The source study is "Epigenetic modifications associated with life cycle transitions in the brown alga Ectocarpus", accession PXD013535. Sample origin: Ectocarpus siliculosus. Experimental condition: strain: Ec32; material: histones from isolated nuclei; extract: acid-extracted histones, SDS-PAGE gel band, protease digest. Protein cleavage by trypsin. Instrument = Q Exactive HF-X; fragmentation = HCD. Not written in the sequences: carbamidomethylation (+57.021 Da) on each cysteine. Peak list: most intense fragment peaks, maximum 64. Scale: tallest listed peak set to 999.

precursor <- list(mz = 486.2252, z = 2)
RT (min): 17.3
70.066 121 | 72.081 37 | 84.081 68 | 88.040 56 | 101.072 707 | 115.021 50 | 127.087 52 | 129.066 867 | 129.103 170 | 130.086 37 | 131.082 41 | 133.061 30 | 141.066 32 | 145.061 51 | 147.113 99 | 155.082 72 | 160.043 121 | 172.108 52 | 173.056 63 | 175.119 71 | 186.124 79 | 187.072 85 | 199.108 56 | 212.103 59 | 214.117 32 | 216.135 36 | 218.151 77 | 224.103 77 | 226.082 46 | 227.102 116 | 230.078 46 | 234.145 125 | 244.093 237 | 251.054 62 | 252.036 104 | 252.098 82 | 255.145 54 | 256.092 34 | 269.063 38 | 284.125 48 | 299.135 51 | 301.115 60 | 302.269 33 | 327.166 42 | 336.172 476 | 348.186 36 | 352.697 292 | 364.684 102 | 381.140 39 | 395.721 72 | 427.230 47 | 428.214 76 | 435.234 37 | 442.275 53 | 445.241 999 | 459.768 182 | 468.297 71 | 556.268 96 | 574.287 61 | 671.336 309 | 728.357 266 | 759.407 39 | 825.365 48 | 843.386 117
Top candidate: GADGPEPNSK
Probability: 0.99
Next best: none
Modified residues: none
Calculated monoisotopic mass: 970.4356 Da
Error: +0.3 ppm
Share of listed intensity explained: 75%
Bond coverage: 8 of 9
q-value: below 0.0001
From protein: Light harvesting complex protein (LHCP30, D7FQJ9)
Precursor neutral mass: 970.436 Da
Matched peaks: y4 445.241 | b2 129.066 | a2 101.072 | y6++ 336.172 | y6 671.336 | y7 728.357 | b3 244.093 | y1-H2O 129.103 | y2 234.145 | immonium P 70.066 | y8 843.386 | internal PE 227.102 | y7++ 364.684 | y1 147.113 | y5-H2O 556.268 | internal AD 187.072 | y4-NH3 428.214 | internal GP 155.082 | immonium K-NH3 84.081 | internal DG 173.056 | y5 574.287 | b4 301.115 | internal PN 212.103 | internal PE-CO 199.108 | immonium D 88.040 | internal GP-CO 127.087 | internal DG-CO 145.061 | internal PNS 299.135 | internal GPE 284.125 | y4-H2O 427.230 | b3-H2O 226.082 | y6-H2O++ 327.166 | y1-NH3 130.086 | y2-H2O 216.135 | y3 348.186